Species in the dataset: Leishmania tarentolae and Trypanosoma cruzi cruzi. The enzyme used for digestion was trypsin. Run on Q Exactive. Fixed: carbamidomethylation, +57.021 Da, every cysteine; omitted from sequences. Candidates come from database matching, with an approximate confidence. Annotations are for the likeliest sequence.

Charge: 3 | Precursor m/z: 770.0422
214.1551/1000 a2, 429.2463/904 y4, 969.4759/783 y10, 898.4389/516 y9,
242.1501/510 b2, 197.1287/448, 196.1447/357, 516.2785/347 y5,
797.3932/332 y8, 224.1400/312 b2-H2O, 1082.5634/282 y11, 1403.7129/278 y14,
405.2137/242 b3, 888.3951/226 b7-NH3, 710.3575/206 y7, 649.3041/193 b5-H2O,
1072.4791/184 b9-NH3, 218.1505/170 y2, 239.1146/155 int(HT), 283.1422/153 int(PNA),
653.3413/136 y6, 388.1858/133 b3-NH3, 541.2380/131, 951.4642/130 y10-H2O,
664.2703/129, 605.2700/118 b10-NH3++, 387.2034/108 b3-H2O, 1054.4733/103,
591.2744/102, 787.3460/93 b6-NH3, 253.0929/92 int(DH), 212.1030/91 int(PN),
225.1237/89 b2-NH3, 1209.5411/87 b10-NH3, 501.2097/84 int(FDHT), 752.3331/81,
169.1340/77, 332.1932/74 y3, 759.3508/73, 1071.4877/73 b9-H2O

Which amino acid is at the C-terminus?
That is lysine (K).

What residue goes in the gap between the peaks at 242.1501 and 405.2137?
Difference 163.0636, in line with tyrosine (Y) (residue mass 163.0633).

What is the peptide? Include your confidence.
QLYFDHTPSHLATSGHSPNAK (near certain, 99%)

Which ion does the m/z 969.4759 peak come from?
m/z 969.4759 = y10; the last 10 residues (ATSGHSPNAK), charge 1+.

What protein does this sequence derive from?
Uncharacterized protein (LtaPh_3007200, A0A640KLP6, Leishmania tarentolae), residues 315 to 335.

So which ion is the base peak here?
m/z 214.1551 represents a2, namely the first 2 residues (QL), charge 1+, minus CO.